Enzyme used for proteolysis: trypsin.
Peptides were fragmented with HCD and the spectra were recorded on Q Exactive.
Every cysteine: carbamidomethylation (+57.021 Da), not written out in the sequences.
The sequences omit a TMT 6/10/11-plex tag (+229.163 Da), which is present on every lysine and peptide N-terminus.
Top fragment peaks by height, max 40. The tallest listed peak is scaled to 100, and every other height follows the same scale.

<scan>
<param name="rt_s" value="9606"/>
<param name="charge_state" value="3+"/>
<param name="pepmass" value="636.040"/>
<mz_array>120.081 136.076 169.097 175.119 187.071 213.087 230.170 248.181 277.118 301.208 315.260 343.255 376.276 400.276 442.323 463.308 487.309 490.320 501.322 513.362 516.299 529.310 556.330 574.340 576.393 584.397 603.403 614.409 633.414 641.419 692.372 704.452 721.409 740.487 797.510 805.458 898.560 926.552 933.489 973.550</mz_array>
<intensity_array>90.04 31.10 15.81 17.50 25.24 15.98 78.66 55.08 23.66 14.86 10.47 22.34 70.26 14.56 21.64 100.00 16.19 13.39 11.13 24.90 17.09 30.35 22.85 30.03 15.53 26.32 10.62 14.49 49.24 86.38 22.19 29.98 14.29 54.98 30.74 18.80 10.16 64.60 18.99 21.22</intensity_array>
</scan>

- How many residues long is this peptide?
  It contains 15 residues.

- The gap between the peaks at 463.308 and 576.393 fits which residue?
  The peaks are 113.085 apart, matching leucine or isoleucine (L/I) with residue mass 113.084.

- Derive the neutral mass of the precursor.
  The m/z less the proton mass (1.00728), all multiplied by 3, is 1905.098 Da.

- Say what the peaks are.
  Imm-F at 120.081, internal GE at 187.071, tag ion at 230.170, internal EF at 277.118, a1+ at 315.260, b1+ at 343.255, y1+ at 376.276, b2+ at 442.323, y2+ at 463.308, b3+ at 513.362, y3+ at 576.393, b4+ at 584.397, y4+ at 633.414, b5+ at 641.419, y5+ at 704.452, b6+ at 740.487, b7+ at 797.510, a8+ at 898.560, b8+ at 926.552

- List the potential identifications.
  IVAAGVGEFEAGISK (99%)

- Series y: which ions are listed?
  y1, y2, y3, y4 and y5.

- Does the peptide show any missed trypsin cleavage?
  No, none.

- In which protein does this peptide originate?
  Elongation factor 1-alpha 1 (EEF1A1, P68104), residues 115 to 129 (shared; other genes: 2).